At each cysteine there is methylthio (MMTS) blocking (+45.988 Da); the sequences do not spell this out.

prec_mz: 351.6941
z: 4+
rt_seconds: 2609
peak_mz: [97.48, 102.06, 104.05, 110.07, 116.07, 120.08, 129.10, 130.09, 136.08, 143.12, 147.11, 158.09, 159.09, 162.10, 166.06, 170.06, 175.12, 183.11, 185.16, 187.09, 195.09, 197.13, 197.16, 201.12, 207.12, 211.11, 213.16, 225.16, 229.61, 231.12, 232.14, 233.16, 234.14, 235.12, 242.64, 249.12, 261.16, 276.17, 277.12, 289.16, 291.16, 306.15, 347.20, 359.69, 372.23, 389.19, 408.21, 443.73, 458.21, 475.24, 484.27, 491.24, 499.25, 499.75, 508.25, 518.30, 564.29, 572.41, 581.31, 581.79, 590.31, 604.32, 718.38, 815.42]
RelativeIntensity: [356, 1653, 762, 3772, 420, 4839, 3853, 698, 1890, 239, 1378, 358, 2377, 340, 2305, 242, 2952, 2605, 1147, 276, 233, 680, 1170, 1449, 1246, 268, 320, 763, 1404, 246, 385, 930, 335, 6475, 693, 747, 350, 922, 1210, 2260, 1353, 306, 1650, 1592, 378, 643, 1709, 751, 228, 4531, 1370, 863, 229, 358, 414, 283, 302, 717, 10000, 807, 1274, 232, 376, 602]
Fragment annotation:
* 102.06 = immonium E
* 110.07 = immonium H
* 120.08 = immonium F
* 158.09 = y1-NH3+
* 175.12 = y1+
* 207.12 = PH-CO internal
* 225.16 = b2-NH3+
* 233.16 = IF-CO internal
* 235.12 = PH internal
* 242.64 = y4++
* 249.12 = FE-CO internal
* 261.16 = IF internal
* 276.17 = y2+
* 277.12 = FE internal
* 291.16 = y5++
* 306.15 = APH internal
* 347.20 = y3+
* 359.69 = y6++
* 372.23 = b3-NH3+
* 408.21 = y7++
* 443.73 = y8++
* 484.27 = y4+
* 499.25 = y9-H2O++
* 499.75 = y9-NH3++
* 508.25 = y9++
* 518.30 = b4+
* 564.29 = y5-NH3+
* 581.31 = y5+
* 581.79 = y10++
* 718.38 = y6+
* 815.42 = y7+
Peptide call: KIFEAPHPHATR [99%]
PTMs: none; Molecular formula: C64H98N20O16; Monoisotopic mass: 1402.7470 Da; Precursor mass error: +0.2 ppm; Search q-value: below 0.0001; Neutral mass: 1402.747 Da; Order not fixed by the main ion series: K1-I2

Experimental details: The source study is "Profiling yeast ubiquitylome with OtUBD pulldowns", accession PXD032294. The biological source of the sample is Saccharomyces cerevisiae. The digestion used trypsin. The instrument in this experiment was Q Exactive.